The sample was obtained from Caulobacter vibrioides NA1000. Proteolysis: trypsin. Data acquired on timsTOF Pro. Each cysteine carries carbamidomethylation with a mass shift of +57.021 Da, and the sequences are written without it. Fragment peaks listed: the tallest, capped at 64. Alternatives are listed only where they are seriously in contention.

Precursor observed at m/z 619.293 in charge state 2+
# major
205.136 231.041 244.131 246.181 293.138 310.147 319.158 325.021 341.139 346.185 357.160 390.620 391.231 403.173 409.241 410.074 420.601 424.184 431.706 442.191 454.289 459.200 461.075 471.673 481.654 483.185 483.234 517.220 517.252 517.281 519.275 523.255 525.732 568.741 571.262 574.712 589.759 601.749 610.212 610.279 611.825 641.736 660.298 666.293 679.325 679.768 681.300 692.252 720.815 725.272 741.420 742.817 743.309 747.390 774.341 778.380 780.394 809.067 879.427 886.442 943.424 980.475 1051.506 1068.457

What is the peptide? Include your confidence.
DAATTVCTVN[+0.9840]GK (0.95)

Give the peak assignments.
879.427	y8
778.380	y7
980.475	y9
610.279	prec-H2O++
519.275	y5
1051.506	y10
442.191	b5-H2O
341.139	b4-H2O
431.706	y8-NH3++
244.131	internal-AAT
319.158	y3
517.252	y10-H2O++

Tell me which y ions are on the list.
y3, y5, y7, y8, y9 and y10.

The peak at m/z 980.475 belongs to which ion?
m/z 980.475 is due to y9, that is, the last 9 residues (TTVCTVNGK), charge 1+.